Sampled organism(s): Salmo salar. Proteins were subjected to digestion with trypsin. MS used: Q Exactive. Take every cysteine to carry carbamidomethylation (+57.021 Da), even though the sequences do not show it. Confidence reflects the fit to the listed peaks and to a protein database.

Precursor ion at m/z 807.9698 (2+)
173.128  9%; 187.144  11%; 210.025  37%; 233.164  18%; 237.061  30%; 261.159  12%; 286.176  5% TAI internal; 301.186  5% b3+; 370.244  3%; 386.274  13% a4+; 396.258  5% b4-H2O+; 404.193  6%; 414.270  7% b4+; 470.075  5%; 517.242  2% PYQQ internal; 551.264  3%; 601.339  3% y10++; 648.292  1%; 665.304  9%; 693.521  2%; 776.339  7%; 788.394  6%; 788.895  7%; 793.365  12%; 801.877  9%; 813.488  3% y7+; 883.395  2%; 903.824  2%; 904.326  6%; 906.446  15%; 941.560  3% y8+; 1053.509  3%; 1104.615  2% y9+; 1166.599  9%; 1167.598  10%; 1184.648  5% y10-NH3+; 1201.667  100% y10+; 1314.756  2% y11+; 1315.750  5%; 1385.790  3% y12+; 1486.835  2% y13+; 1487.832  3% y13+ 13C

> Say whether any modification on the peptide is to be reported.
No.

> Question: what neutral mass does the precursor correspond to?
The expression (m/z − 1.00728) × 2 evaluates to 1613.925 Da.

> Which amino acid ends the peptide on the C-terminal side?
R = arginine.

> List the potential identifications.
KTAIPYQQLLGLNR, 99%

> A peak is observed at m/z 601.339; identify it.
The ion y10++ gives the peak at m/z 601.339; it corresponds to the last 10 residues (PYQQLLGLNR), charge 2+.

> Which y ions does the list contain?
y7, y8, y9, y10, y11, y12 and y13.